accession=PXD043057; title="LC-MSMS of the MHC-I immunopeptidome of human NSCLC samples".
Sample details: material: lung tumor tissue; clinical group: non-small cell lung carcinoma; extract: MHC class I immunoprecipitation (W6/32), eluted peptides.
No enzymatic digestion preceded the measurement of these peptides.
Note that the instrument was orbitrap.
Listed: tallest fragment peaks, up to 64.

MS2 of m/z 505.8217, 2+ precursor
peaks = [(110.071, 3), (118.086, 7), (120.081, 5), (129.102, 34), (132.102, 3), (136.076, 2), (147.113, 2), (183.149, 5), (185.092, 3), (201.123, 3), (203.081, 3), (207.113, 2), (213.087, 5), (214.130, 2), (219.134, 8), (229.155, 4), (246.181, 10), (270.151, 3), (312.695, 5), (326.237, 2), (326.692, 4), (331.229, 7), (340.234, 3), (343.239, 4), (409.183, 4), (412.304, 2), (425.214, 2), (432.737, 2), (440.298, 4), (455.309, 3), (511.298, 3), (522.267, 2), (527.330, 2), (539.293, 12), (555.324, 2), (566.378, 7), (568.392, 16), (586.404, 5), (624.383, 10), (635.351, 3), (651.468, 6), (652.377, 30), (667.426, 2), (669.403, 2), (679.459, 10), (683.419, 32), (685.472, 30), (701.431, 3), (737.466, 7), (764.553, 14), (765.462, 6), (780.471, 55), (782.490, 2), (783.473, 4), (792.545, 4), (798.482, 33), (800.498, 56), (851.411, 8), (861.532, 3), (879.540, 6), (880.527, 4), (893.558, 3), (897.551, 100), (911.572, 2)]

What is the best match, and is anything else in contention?
#1 LPDGRIIKV | firm, 99%

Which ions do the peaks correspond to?
y1 +V 118.086, y2 +K 246.181, y6 685.472, y6²⁺ 343.239, y7 +D 800.498, y8 +P 897.551, b5 539.293, b5²⁺ 270.151, b6 +I 652.377, b6²⁺ 326.692, b7 +I 765.462, b8 +K 893.558, y2-NH3 229.155, y7-H2O 782.490, y7-NH3 783.473, y8-H2O 879.540, y8-NH3 880.527, b5-NH3 522.267, b6-NH3 635.351, a2 183.149, a5 511.298, a6 624.383, a7 737.466, int(PD-CO) 185.092, int(PD) 213.087, int(GR) 214.130, int(GRII) 440.298

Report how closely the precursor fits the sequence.
By calculation the m/z is 505.8215, which means an error of +0.4 ppm.

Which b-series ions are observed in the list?
b5, b6, b7 and b8.